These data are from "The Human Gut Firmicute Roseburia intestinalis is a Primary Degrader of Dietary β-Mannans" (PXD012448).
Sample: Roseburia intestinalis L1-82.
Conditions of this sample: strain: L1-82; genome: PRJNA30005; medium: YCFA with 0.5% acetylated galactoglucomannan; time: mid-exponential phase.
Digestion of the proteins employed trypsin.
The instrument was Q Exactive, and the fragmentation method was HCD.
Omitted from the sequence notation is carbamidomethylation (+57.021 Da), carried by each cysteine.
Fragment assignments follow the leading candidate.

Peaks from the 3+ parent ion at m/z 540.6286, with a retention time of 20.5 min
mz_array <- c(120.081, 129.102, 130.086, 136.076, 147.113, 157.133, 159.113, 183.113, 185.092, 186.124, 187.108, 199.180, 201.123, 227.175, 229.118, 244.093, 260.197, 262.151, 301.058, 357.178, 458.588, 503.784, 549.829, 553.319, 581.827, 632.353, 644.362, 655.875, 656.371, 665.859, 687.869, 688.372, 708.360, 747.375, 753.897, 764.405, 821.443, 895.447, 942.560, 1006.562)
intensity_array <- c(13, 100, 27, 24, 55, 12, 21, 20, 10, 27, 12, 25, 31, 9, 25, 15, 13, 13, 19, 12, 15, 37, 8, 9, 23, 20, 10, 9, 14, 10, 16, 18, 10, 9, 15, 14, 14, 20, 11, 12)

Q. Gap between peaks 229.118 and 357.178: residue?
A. The residue matching the gap of 128.060 is glutamine (Q), residue mass 128.059.

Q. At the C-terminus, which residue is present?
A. Lysine (K)

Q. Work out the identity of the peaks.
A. 129.102 -> y_1-H2O+, 130.086 -> y_1-NH3+, 147.113 -> y_1+, 186.124 -> int. GK, 201.123 -> a_2+, 229.118 -> b_2+, 244.093 -> int. DQ, 260.197 -> y_2+, 357.178 -> b_3+, 503.784 -> y_9++, 549.829 -> y_11-CH4SO++, 553.319 -> y_10++, 581.827 -> y_11++, 632.353 -> y_12++, 644.362 -> y_6-CH4SO+, 687.869 -> y_13-NH3++, 688.372 -> y_13-NH3++ M+1, 708.360 -> y_6+, 753.897 -> y_14++, 821.443 -> y_7+, 942.560 -> y_9-CH4SO+, 1006.562 -> y_9+

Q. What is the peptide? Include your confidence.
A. LDQTGVGKLM[Oxidation]ETAIK
Chance of being right: 0.99
Other contenders: nothing close